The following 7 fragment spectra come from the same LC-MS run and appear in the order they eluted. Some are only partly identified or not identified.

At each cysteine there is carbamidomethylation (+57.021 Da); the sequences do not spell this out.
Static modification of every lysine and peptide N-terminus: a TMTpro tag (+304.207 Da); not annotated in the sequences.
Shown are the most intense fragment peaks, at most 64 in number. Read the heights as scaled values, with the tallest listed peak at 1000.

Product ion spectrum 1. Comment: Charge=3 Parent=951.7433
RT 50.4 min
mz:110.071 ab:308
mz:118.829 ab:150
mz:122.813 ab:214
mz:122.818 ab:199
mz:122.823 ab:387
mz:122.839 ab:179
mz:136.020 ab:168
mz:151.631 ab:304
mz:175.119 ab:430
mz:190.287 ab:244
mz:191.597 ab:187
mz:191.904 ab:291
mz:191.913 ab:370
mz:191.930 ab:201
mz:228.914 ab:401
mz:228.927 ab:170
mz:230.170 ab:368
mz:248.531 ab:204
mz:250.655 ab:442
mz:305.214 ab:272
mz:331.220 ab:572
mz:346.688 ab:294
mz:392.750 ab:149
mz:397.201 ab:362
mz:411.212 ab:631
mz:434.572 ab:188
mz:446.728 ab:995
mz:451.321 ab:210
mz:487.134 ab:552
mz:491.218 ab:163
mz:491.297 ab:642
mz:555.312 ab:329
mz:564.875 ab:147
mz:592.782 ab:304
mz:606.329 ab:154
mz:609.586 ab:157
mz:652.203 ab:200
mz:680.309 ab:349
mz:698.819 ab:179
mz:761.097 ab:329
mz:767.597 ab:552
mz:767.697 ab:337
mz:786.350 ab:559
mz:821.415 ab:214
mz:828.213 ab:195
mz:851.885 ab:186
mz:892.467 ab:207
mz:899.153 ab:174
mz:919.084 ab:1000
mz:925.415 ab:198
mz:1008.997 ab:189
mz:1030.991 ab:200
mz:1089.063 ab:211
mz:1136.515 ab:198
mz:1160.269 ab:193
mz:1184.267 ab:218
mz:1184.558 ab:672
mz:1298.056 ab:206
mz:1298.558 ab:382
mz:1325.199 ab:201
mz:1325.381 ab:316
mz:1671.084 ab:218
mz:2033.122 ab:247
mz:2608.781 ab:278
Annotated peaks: 919.084: parent-H3PO4^3, 446.728: b5^2, 1184.558: b7, 411.212: b4^2, 331.220: y2, 786.350: y14-H3PO4^2, 175.119: y1, 397.201: y6^2, 680.309: y12-H3PO4^2, 555.312: b2, 110.071: H immonium, 592.782: b7^2, 346.688: b3^2, 305.214: tag ion, 821.415: b4, 698.819: b9^2
Peptide call: SYHEAYEPDYGGGYS(ph)PSYDRR
How sure: strong, 85%
Lower-ranked matches: something unlisted - very weak, 15%
Precursor mass error: +1.4 ppm
Intensity explained: 38%
Residues whose order the peaks leave open: S1-Y2, Y6-E7, P8-D9, Y10-S15, P16-D19

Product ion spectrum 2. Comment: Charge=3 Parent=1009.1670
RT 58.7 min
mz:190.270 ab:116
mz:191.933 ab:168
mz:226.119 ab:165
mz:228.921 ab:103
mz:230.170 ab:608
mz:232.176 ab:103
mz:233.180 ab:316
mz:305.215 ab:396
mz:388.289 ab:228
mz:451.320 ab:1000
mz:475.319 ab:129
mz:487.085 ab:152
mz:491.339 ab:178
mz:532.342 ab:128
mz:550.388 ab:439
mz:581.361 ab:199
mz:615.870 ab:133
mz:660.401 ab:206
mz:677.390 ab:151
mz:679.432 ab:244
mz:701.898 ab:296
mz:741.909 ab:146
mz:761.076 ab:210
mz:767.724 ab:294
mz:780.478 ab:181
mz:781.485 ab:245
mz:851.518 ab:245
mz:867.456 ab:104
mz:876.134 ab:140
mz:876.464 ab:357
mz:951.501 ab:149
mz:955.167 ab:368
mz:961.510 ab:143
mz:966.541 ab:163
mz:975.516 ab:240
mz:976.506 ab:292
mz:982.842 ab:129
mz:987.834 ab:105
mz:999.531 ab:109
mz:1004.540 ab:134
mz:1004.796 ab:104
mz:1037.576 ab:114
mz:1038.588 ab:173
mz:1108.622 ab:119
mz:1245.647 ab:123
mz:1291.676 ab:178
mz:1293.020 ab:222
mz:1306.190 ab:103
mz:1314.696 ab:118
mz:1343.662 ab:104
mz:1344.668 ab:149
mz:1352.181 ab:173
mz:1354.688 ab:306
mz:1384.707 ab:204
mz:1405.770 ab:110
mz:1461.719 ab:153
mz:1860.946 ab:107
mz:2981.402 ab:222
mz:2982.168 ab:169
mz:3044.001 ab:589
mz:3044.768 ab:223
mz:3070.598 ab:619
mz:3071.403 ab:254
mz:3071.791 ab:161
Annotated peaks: 451.320: y1, 305.215: tag ion, 701.898: y7-H3PO4^2, 976.506: parent-H3PO4^3, 660.401: b4, 581.361: y4^2, 1461.719: b12-CH4SO, 615.870: y5-H3PO4^2, 475.319: b2, 532.342: b3, 1245.647: b10-CH4SO, 987.834: parent-CH4SO^3
Peptide call: GLGQM(ox)TTNADTDGDS(ph)YKDK
How sure: strong, 85%
Lower-ranked matches: something unlisted - very weak, 15%
Precursor mass error: +7.4 ppm
Intensity explained: 23%
Residues whose order the peaks leave open: G1-L2, M5-S15, Y16-D18

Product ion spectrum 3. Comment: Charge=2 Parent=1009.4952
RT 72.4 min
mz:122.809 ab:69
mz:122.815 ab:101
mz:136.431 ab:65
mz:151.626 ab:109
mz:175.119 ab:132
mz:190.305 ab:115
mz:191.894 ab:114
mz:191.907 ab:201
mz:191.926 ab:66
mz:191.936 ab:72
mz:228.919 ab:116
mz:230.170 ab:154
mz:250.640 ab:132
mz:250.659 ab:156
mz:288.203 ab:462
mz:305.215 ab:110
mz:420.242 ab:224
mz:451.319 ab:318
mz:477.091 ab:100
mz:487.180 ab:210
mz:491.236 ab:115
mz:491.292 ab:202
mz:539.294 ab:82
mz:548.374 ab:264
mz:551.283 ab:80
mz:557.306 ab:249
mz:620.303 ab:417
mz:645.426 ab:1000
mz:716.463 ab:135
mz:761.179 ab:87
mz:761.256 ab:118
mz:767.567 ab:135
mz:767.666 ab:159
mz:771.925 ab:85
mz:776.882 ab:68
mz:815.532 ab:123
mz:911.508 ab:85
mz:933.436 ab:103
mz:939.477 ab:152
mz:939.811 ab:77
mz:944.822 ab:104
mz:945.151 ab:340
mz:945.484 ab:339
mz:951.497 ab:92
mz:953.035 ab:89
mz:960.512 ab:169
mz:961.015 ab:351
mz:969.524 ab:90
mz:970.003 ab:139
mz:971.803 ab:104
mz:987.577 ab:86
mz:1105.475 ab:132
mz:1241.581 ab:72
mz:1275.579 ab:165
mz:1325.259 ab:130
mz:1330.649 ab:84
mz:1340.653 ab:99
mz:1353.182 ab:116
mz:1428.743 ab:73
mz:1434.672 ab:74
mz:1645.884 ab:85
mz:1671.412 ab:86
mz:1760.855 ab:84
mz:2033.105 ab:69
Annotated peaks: 645.426: y3, 620.303: b3-H3PO4, 961.015: parent-H3PO4^2 iso1, 451.319: y1, 548.374: y2, 420.242: b1, 960.512: parent-H3PO4^2, 1275.579: b10-H3PO4, 716.463: y4, 1105.475: b8-H3PO4, 815.532: y5, 305.215: tag ion, 933.436: b6-H3PO4, 987.577: y7, 551.283: b2
Peptide call: DMS(ph)PSEGDVAPPK
How sure: very strong, 98%
Precursor mass error: +1.7 ppm
Intensity explained: 37%
Residues whose order the peaks leave open: S3-E6, G7-D8

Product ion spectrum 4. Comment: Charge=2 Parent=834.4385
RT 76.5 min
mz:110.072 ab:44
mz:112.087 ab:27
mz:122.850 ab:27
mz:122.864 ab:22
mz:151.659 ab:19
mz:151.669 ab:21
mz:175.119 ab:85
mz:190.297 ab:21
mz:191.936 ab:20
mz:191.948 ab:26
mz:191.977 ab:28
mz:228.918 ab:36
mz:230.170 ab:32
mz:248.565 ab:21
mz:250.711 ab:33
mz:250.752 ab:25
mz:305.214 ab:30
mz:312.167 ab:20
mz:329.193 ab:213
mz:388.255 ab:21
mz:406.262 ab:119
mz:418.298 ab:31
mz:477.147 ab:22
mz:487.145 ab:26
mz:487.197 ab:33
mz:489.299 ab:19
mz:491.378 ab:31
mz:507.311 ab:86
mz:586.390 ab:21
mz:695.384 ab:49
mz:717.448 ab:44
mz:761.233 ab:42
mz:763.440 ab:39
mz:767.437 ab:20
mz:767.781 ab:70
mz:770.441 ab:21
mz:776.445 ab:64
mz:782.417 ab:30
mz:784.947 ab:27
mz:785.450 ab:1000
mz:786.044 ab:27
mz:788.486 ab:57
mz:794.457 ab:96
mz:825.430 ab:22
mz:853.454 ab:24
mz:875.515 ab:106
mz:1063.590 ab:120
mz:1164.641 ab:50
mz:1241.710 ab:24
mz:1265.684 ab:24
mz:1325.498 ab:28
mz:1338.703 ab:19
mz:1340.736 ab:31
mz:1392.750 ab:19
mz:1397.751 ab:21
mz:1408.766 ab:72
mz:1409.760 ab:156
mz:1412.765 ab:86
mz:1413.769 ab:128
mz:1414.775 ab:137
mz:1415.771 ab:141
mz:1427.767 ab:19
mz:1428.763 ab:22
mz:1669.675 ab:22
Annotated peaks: 785.450: parent-H3PO4^2, 329.193: y3, 1063.590: y11-H3PO4, 406.262: b1, 875.515: b6, 507.311: b2, 175.119: y1, 788.486: b5, 1164.641: y12-H3PO4, 695.384: y7-H3PO4, 717.448: b4, 305.214: tag ion, 782.417: y8-H3PO4, 112.087: R-NH3 immonium, 853.454: y9-H3PO4, 1241.710: b10-H3PO4, 825.430: parent-H2O^2, 312.167: y3-NH3, 489.299: b2-H2O
Peptide call: TTPLASPSLS(ph)PGR
How sure: strong, 85%
Lower-ranked matches: TTPLASPS(ph)LSPGR - very weak, 15%
The fragments leave the site open.
Precursor mass error: +0.5 ppm
Intensity explained: 53%
Residues whose order the peaks leave open: P3-L4, P7-S10, P11-G12

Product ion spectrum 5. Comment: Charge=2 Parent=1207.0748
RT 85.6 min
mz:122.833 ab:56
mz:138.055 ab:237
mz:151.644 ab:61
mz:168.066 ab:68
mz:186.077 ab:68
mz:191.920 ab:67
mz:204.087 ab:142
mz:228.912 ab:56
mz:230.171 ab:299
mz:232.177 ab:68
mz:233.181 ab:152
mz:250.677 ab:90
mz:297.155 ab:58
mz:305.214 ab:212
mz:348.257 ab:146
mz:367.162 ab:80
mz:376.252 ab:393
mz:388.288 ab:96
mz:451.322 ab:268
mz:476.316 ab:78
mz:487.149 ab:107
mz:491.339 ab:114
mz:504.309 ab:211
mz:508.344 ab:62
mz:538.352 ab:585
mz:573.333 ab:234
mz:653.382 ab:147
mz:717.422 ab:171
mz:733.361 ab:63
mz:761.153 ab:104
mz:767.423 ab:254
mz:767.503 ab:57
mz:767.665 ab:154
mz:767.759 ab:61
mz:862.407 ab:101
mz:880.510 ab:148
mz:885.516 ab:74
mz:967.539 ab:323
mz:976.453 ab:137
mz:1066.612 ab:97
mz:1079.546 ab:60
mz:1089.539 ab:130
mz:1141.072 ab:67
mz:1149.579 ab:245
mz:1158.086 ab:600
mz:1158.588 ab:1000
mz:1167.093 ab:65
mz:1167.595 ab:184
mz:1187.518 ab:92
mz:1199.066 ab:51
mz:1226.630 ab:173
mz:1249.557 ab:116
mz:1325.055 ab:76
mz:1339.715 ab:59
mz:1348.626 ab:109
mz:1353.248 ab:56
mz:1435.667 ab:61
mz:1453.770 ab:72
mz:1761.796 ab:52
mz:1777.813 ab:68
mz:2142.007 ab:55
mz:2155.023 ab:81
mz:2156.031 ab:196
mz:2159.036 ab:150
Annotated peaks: 1158.588: parent-H3PO4^2 iso1, 1158.086: parent-H3PO4^2, 538.352: y2, 376.252: b1, 967.539: y6, 451.322: y1, 767.423: y4, 573.333: b3-H3PO4, 305.214: tag ion, 504.309: b2, 1226.630: y8, 880.510: y5, 653.382: y3, 348.257: a1, 976.453: b6-H3PO4, 1089.539: b7-H3PO4, 1249.557: b8-H3PO4, 1348.626: b9-H3PO4, 862.407: b5-H3PO4, 1066.612: y7, 1187.518: b7, 476.316: a2, 1453.770: y10, 1777.813: b13-H3PO4, 733.361: b4-H3PO4, 1435.667: b10-H3PO4, 1339.715: y9
Peptide call: AQS(ph)CENLCVSLNDSK
How sure: very strong, 99%
Precursor mass error: +1.6 ppm
Intensity explained: 60%
Residues whose order the peaks leave open: S3-E5

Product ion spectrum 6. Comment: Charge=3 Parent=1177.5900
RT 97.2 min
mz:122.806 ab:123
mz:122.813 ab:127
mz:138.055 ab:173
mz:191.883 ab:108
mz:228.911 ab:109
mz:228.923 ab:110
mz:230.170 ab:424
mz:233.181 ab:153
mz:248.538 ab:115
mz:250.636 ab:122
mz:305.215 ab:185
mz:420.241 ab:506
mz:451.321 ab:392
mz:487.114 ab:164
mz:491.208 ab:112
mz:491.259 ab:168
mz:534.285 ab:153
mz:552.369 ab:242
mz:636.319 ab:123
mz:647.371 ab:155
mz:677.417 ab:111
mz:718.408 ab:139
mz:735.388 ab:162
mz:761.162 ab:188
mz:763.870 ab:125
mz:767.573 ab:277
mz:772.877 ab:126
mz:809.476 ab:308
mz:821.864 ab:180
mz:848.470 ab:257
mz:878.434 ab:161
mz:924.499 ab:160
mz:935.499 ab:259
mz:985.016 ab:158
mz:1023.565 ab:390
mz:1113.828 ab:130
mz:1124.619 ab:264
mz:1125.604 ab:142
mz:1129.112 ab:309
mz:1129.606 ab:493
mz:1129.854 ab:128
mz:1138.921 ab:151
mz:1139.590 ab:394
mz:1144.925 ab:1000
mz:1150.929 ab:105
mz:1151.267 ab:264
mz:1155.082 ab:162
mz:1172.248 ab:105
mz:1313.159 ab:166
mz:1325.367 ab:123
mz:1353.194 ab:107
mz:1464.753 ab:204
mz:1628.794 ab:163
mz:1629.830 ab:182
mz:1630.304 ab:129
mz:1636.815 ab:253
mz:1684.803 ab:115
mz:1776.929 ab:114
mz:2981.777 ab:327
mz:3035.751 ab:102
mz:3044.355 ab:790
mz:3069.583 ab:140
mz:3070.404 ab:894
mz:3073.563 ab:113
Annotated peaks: 1144.925: parent-H3PO4^3, 420.241: b1, 1129.606: y17^2 iso1, 451.321: y1, 1023.565: y6, 1129.112: y17^2, 809.476: y4, 1124.619: y7, 552.369: y2, 1464.753: y10, 305.215: tag ion, 821.864: b12^2, 1155.082: b19-H3PO4^2, 878.434: b5, 924.499: y5, 985.016: b16-H3PO4^2, 647.371: b3, 534.285: b2, 718.408: b4, 772.877: b12-H3PO4^2
Peptide call: DNLACAS(ph)ASPDRIPTLPQDTVDQETK
How sure: weak, 55%
Lower-ranked matches: DNLACASAS(ph)PDRIPTLPQDTVDQETK - weak, 45%
The fragments leave the site open.

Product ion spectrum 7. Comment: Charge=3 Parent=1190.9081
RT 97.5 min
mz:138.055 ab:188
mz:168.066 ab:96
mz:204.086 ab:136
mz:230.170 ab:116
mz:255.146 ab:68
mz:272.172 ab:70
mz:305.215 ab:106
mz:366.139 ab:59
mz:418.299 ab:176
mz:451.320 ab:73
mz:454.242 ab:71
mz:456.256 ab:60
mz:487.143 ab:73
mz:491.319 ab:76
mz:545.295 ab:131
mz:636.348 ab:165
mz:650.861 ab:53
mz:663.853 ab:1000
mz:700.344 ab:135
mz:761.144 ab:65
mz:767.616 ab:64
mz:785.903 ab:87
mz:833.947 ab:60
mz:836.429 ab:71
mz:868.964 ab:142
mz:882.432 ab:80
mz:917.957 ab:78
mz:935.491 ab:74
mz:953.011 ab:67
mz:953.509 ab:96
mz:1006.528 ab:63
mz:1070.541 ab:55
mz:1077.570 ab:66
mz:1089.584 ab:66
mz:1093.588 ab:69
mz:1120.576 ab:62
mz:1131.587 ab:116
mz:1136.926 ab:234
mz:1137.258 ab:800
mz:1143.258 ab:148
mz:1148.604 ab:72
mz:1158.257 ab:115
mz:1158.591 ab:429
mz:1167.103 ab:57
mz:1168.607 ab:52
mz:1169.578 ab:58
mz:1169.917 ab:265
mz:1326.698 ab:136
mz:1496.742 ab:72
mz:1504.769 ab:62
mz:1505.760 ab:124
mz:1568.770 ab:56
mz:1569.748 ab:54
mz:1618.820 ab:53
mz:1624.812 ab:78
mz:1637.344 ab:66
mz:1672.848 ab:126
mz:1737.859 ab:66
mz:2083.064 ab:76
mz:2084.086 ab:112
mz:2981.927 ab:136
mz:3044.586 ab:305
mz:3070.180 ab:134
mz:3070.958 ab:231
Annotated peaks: 663.853: b10-H3PO4^2, 1158.591: parent-H3PO4^3 iso1, 418.299: b1, 636.348: y6-CH4SO, 868.964: b14-H3PO4^2, 1326.698: b10-H3PO4, 700.344: y6, 545.295: b7^2, 1672.848: y17-CH4SO, 1158.257: parent-H3PO4^3, 305.215: tag ion, 953.509: b16-H3PO4^2 iso1, 882.432: b13^2, 917.957: b14^2, 2083.064: y21-CH4SO, 935.491: y9-CH4SO, 1148.604: y12-CH4SO, 836.429: y8-CH4SO, 272.172: y2, 255.146: y2-NH3, 953.011: b16-H3PO4^2, 1077.570: y11-CH4SO, 1089.584: b7, 1006.528: y10-CH4SO, 1504.769: y15-CH4SO, 456.256: y4, 1169.578: parent-CH4SO^3, 1568.770: y15, 1070.541: y10
Peptide call: LGAEEERPGT(ph)PELAPAPMQAAAVAEPM(ox)PSPR
How sure: strong, 90%
Precursor mass error: -5.5 ppm
Intensity explained: 47%
Residues whose order the peaks leave open: G2-R7, P8-L13, P15-A16, P17-A21, A22-E25, P26-M27, P28-S29, P30-R31

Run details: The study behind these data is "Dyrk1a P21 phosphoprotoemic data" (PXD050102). Derived from Mus musculus. Proteins were digested with trypsin. Which instrument and fragmentation? Orbitrap Fusion and HCD.